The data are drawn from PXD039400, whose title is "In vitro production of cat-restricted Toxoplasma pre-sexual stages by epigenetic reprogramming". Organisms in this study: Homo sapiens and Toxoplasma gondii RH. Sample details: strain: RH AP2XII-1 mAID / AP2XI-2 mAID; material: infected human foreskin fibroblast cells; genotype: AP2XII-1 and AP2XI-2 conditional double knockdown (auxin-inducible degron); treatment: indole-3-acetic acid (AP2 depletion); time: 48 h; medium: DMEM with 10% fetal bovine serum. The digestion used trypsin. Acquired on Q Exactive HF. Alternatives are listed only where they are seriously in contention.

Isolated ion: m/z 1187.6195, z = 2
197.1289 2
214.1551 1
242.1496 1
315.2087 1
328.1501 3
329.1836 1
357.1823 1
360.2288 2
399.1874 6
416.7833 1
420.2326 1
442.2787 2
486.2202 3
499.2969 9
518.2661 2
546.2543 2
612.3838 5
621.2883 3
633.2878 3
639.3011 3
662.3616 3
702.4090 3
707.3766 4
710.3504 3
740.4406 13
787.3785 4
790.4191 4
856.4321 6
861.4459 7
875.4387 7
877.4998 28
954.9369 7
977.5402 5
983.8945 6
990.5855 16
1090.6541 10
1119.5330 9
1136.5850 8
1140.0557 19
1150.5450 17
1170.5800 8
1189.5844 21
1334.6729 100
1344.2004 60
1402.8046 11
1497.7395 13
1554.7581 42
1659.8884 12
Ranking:
- VLFISM[Oxidation]LGYPTQFAQLEC[Carbamidomethyl]LK - secure
Modified residues: oxidation on M6 and carbamidomethylation on C18
Monoisotopic mass: 2373.2113 Da
Precursor mass error: +5.6 ppm
Explained intensity: 44%
Bond coverage: 10 of 19
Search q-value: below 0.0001
From protein: AP-1 complex subunit gamma (BN1205_098730, B6K954)
Residues: 51-70
Species: Toxoplasma gondii
Order taken from the database: V1-F3, I4-M6, P10-T11, Q12-F13, L16-E17, C18-K20
Assigned peaks: 420.2326 y3+, 662.3616 y5+, 790.4191 y6+, 861.4459 y7+, 1136.5850 y9+, 1334.6729 y11+, 1497.7395 y12+, 1554.7581 y13+, 360.2288 b3+, 707.3766 b6+, 877.4998 b8+, 1119.5330 y9-NH3+
Probably mixed in: QLSPTEAFPVLVGDMDNSGSLNAQVIHQLGPGLR [z=3] - 242.1496 b2+, 329.1836 b3+, 442.2787 y4+, 499.2969 y5+, 612.3838 y6+, 740.4406 y7+, 990.5855 y9+